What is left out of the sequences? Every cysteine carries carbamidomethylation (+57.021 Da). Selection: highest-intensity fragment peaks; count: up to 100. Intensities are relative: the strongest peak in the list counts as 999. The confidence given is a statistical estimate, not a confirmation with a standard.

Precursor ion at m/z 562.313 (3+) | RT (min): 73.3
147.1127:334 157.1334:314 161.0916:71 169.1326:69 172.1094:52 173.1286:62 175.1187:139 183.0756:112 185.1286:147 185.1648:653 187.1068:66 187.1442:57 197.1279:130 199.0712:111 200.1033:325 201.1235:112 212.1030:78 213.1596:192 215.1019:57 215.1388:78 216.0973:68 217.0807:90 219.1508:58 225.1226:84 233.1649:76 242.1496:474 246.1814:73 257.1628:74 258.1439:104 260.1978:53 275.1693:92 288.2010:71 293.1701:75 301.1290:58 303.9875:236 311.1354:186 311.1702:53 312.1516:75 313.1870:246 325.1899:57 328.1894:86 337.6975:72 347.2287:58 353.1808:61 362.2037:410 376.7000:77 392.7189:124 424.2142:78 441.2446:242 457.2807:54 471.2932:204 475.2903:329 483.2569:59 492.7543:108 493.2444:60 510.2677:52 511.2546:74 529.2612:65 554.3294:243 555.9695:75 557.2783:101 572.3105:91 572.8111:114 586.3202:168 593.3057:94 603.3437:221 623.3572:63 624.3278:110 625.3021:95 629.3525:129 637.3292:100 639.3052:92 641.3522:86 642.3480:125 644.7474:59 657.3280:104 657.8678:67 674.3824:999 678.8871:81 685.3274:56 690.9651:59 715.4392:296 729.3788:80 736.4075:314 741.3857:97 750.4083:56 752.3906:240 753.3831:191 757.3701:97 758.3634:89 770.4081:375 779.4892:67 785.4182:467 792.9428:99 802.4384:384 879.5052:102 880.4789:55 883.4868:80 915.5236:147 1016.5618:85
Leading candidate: LQAQLSELQAQLSQK
Reliability: secure
Mods: none
Chemical formula: C72H125N21O25
Calculated mass: 1683.9155 Da
Intensity explained: 51%
Protein match: Nuclear mitotic apparatus protein 1 (NUMA1, A0ABI0P0E9)
Residues: 1587-1601
Order taken from the database: L1-Q2, S6-E7
Ion assignments: 147.11: y1; 275.17: y2; 362.20: y3; 475.29: y4; 603.34: y5; 674.38: y6; 337.70: y6++; 802.44: y7; 915.52: y8; 242.15: b2; 313.19: b3; 441.24: b4; 554.33: b5; 770.41: b7; 883.49: b8; 257.16: y2-H2O; 258.14: y2-NH3; 457.28: y4-H2O; 586.32: y5-NH3; 293.17: y5-H2O++; 785.42: y7-NH3; 392.72: y7-H2O++; 225.12: b2-NH3; 424.21: b4-NH3; 623.36: b6-H2O; 624.33: b6-NH3; 752.39: b7-H2O; 753.38: b7-NH3; 172.11: int(QA-CO); 173.13: int(LS-CO); 199.07: int(SE-H2O); 200.10: int(QA); 201.12: int(LS); 216.10: int(SQ); 217.08: int(SE)

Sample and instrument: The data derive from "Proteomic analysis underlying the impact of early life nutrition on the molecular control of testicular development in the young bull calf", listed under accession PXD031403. Source species: Bos taurus. The sample: material: testes parenchyma. Proteins were proteolysed with trypsin. The fragmentation method was HCD, and the measurements were made on Q Exactive.